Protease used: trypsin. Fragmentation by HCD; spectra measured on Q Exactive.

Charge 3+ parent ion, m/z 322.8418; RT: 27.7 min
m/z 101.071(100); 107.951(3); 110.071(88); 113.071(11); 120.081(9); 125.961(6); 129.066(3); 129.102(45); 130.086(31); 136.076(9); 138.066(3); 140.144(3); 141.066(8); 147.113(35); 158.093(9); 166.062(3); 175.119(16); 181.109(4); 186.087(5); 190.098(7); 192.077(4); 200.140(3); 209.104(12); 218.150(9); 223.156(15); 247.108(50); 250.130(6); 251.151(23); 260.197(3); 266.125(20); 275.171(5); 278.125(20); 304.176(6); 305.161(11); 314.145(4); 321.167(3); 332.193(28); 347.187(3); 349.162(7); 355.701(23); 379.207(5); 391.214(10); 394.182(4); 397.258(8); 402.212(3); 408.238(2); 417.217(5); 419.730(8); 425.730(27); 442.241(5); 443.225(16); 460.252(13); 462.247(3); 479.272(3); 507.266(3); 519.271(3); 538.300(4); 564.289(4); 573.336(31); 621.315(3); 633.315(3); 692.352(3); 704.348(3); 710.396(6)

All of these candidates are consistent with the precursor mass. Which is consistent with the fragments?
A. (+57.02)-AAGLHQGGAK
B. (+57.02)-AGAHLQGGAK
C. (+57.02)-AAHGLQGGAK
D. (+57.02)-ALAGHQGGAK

Answer B: (+57.02)-AGAHLQGGAK. b and y ions with a match: 11 for A, 14 for B, 11 for C and 9 for D.

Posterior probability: 90%
Fragment ions: 147.113 y1, 218.150 y2, 275.171 y3, 332.193 y4, 460.252 y5, 573.336 y6, 710.396 y7, 355.701 y7^2+, 419.730 y9^2+, 129.066 b1, 186.087 b2, 394.182 b4, 507.266 b5, 692.352 b7, 129.102 y1-H2O, 130.086 y1-NH3, 200.140 y2-H2O, 443.225 y5-NH3, 347.187 y7-NH3^2+, 101.071 a1, 158.093 a2, 479.272 a5, 181.109 int(AH-CO), 209.104 int(AH), 223.156 int(HL-CO), 251.151 int(HL), 266.125 int(GAH), 314.145 int(QGGA), 379.207 int(HLQ), 110.071 Imm-H